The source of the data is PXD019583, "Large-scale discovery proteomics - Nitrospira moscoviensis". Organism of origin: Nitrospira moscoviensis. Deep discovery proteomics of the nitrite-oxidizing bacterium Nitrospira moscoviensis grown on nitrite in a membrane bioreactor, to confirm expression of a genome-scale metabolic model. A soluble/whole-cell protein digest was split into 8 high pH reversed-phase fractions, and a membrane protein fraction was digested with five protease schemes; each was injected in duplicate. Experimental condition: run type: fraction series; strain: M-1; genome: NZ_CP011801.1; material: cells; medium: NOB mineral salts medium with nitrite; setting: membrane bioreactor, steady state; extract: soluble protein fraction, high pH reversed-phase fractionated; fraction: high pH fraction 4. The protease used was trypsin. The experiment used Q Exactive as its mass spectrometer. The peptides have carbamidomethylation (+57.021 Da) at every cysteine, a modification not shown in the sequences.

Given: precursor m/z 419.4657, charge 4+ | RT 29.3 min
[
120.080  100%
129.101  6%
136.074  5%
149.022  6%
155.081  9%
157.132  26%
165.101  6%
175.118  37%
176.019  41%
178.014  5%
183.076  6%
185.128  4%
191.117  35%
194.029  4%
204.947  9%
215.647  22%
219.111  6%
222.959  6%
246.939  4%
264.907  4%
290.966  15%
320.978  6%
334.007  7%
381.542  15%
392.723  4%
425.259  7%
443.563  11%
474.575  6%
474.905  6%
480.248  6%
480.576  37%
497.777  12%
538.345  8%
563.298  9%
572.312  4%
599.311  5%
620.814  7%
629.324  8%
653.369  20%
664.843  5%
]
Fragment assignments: 120.08 is imm F, 175.12 is y1, 191.12 is a2, 215.65 is y3^2, 219.11 is b2, 381.54 is y9^3, 392.72 is y6^2, 443.56 is y11^3, 497.78 is y8-17^2, 563.30 is y9-17^2, 620.81 is y10-17^2, 629.32 is y10^2, 664.84 is y11^2
Call: AFQADMARPQEVRR (0.99)
Modifications: none | Precursor mass error: -5.0 ppm | Explained intensity: 50% | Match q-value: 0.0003 | Taxon: Nitrospira moscoviensis | Observed mass: 1673.834 Da | Order not fixed by the main ion series: A1-F2, M6-R8, P9-E11, V12-R13